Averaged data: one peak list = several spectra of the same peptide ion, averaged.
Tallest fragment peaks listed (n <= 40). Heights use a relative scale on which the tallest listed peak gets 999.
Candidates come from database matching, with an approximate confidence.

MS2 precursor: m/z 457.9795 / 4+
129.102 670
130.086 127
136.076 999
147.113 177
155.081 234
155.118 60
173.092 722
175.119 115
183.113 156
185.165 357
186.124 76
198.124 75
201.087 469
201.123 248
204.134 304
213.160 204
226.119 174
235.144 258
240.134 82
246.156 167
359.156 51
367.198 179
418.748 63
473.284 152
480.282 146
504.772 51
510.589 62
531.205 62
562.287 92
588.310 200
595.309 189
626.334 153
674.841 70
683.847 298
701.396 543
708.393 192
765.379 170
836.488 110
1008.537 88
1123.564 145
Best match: AEVYN[Deamidated]KDGN[Deamidated]KLDLYGK [almost certain, 99%]
Molecular formula: C81H125N19O29
Peak annotations: y1 at 147.113, y2 at 204.134, y3 at 367.198, y4 at 480.282, y5 at 595.309, y6 at 708.393, y7 at 836.488, y7^2 at 418.748, y9 at 1008.537, y9^2 at 504.772, y10 at 1123.564, y10^2 at 562.287, y11^2 at 626.334, y12^2 at 683.847, y13^2 at 765.379, y13^3 at 510.589, b2 at 201.087, y1-H2O at 129.102, y1-NH3 at 130.086, y2-H2O at 186.124, y12-H2O^2 at 674.841, a2 at 173.092, int. N[Deamidated]KD at 359.156, imm(Y) at 136.076

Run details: Taxon: Escherichia coli. Ion dissociation was performed by HCD.